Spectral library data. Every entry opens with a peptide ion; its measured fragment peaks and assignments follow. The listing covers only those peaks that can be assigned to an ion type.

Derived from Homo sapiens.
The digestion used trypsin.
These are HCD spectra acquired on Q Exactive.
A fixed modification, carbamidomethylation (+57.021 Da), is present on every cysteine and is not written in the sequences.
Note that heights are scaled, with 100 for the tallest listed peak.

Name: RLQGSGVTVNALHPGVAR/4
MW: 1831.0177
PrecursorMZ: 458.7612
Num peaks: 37
101.0712 7 imm. Q
110.0714 38 imm. H
158.0920 7 y_1-NH3
173.1283 39 internal VT-CO
175.1187 7 y_1
186.0871 8 internal QG
201.1230 10 internal VT
214.1180 7 internal VN
250.1524 6 y_5++
251.1497 5 internal LH
262.6500 5 b_5-H2O++
270.1921 8 b_2
285.1549 6 internal VNA
299.1706 7 internal LQG
315.1656 6 internal TVN
318.6826 14 y_6++
386.2034 7 internal LQGS
400.2239 7 b_8++
402.2447 9 y_4
410.7431 7 y_8++
436.2289 5 internal NALH
455.2711 11 b_4
467.7633 30 y_9++
499.2975 100 y_5
517.2985 11 y_10++
542.3025 10 b_5
567.8198 14 y_11++
571.3295 18 a_6
599.3245 80 b_6
636.3553 52 y_6
670.3979 25 a_7
698.3921 17 b_7
749.4394 16 y_7
781.4286 12 b_8-H2O
799.4380 9 b_8
820.4769 10 y_8
934.5188 19 y_9
Estimated confidence: 99%